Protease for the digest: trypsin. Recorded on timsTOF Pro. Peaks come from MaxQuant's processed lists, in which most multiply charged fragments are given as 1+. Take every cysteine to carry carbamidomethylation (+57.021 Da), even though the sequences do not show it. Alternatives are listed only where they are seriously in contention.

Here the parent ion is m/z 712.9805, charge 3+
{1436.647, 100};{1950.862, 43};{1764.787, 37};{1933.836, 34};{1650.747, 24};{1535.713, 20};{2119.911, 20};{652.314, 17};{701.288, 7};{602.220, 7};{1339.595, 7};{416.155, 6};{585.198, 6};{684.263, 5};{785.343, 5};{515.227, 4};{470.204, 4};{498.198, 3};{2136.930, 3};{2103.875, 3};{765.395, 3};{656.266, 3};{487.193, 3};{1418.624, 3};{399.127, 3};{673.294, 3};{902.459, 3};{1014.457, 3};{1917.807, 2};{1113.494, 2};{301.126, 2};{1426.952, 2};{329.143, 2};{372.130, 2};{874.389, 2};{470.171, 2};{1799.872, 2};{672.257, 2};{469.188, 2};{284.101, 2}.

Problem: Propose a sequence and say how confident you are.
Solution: GEWNDVPCNYHLPFTCK [firm, 99%]

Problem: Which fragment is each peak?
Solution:
  329.143 internal-NDV
  416.155 internal-WND
  469.188 b4-H2O
  470.171 b4-NH3
  487.193 b4
  515.227 internal-WNDV
  585.198 b5-NH3
  602.220 b5
  652.314 y5
  672.257 internal-PCNYH
  673.294 a6
  684.263 b6-NH3
  701.288 b6
  765.395 y6
  785.343 internal-PCNYHL
  874.389 y14-NH3++
  902.459 y7
  1339.595 y10
  1418.624 y11-H2O
  1436.647 y11
  1535.713 y12
  1650.747 y13
  1764.787 y14
  1933.836 y15-NH3
  1950.862 y15
  2136.930 parent

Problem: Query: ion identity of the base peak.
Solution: Peak at m/z 1436.647, assigned y11: the last 11 residues (PCNYHLPFTCK), charge 1+.

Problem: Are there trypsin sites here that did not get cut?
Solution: None present.